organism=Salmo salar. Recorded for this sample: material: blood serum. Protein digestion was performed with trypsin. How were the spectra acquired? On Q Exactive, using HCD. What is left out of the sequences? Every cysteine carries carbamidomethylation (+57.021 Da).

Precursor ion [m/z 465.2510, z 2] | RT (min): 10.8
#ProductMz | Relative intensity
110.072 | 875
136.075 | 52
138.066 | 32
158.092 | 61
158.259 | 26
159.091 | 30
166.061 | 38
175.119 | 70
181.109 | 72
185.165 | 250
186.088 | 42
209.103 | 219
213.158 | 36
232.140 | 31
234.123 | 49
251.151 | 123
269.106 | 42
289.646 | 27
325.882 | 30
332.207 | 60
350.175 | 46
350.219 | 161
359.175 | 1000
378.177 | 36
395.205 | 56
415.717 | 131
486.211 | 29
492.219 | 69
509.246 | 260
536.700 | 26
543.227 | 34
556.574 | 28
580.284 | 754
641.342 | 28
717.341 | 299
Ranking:
1. VLHANYGR	0.99
Monoisotopic mass: 928.4879 Da | Error: -0.5 ppm | Source protein: L-rhamnose-binding lectin CSL1 isoform X1 (LOC106608489, A0A1S3SC33) | Residues: 249-256 | Species: Salmo salar | Order not fixed by the main ion series: none
Matched peaks: Imm-H 110.072, Imm-Y 136.075, y1-NH3 158.092, y1 175.119, int HA-CO 181.109, a2 185.165, int AN 186.088, int HA 209.103, b2 213.158, y2 232.140, int LH 251.151, b3-H2O 332.207, b3 350.219, y6²⁺ 359.175, y3-NH3 378.177, y3 395.205, y7²⁺ 415.717, int HANY 486.211, y4-NH3 492.219, y4 509.246, y5 580.284, y6 717.341